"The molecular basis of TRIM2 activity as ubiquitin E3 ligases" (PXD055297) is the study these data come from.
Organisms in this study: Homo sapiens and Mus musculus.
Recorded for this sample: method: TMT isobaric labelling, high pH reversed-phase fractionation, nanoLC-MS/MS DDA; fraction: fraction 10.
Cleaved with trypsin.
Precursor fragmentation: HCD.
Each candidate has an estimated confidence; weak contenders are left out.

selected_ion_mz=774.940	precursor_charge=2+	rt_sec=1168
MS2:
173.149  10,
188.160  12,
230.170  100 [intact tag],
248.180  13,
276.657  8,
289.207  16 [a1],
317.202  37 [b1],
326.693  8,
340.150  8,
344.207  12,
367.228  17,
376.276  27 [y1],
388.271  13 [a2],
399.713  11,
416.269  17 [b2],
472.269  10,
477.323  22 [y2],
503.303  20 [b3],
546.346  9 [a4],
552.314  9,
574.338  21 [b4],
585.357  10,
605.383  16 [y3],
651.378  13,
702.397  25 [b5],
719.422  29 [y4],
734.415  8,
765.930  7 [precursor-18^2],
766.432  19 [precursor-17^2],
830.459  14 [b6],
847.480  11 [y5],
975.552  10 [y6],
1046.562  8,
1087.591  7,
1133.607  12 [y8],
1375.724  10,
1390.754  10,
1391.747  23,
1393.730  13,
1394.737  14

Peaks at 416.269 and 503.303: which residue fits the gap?
The interval measures 87.034 and matches serine (S), residue mass 87.032.

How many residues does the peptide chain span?
The peptide is 10 residues long.

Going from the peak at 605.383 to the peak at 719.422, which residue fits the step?
The spacing of 114.039 matches asparagine (N), whose residue mass is 114.043.

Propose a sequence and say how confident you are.
[TMT6plex]-SVSAQQNQTK[TMT6plex]
Match confidence: 99%

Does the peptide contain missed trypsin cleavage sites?
No missed sites.

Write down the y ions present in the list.
y1, y2, y3, y4, y5, y6 and y8.